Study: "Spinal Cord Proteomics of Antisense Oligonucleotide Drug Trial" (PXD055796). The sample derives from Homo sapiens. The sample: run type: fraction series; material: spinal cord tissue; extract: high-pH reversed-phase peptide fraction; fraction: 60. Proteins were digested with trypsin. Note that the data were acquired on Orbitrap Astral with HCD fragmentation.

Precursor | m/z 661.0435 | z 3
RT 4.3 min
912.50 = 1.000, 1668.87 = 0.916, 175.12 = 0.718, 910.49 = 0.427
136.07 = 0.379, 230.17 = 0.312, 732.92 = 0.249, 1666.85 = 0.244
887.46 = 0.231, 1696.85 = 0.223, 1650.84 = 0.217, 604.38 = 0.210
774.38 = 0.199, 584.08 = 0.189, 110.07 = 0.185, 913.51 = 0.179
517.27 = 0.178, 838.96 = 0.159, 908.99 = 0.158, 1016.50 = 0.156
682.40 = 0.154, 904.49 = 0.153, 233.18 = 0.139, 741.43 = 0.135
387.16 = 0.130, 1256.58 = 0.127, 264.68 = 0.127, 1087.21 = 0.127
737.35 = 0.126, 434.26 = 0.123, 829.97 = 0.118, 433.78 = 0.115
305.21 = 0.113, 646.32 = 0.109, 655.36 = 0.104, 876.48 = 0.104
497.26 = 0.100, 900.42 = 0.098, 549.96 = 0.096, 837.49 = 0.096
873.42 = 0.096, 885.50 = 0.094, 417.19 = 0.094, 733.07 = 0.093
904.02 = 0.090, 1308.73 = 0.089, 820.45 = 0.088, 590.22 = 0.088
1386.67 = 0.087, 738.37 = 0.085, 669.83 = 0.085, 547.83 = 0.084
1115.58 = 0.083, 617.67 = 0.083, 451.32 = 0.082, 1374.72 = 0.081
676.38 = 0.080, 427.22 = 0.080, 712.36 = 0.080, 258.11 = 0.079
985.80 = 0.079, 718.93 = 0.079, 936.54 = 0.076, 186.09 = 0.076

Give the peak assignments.
mz,ion
175.12,y1
732.92,b7 2+
887.46,y7
604.38,b5 2+
774.38,y6
517.27,y4
1016.50,y8
387.16,y3-NH3
434.26,b1
433.78,b2 2+
305.21,tag ion
646.32,y5
655.36,parent-NH3 3+
837.49,b9-H2O 2+
904.02,b10 2+
547.83,b4 2+
1115.58,y9

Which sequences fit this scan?
#1 (tmtpro)-EK(tmtpro)VELQELNDR (secure)